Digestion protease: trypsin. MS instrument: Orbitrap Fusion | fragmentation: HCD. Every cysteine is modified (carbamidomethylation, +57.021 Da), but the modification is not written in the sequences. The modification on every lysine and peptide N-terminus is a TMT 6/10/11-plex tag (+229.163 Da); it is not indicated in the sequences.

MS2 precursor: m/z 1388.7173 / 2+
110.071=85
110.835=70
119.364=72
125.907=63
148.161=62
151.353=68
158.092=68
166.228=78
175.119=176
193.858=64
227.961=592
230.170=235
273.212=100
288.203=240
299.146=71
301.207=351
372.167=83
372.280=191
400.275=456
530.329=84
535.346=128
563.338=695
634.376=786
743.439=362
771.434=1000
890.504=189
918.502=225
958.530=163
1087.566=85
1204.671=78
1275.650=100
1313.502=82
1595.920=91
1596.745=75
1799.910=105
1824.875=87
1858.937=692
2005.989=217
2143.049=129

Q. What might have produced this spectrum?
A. AVYAHFPINCVTSENNTVIEIR
Assignment confidence: secure, 99%

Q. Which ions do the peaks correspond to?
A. 771.434 -> b5, 634.376 -> b4, 563.338 -> b3, 1858.937 -> y16, 400.275 -> b2, 743.439 -> a5, 301.207 -> b1, 288.203 -> y2, 230.170 -> cleaved tag, 918.502 -> b6, 2005.989 -> y17, 372.280 -> a2, 890.504 -> a6, 175.119 -> y1, 958.530 -> y8, 2143.049 -> y18, 535.346 -> a3, 1275.650 -> y11, 273.212 -> a1, 110.071 -> imm. H, 1087.566 -> y9, 530.329 -> y4, 372.167 -> int(YAH), 158.092 -> y1-NH3

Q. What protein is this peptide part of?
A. Large ribosomal subunit protein uL6 (RpL9, P50882), residues 92 to 113.

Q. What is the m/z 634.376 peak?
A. The identity of the m/z 634.376 peak is b4: the first 4 residues (AVYA), charge 1+.

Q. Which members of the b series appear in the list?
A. b1, b2, b3, b4, b5 and b6.

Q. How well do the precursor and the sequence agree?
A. Calc. m/z 1388.7181, error -0.6 ppm.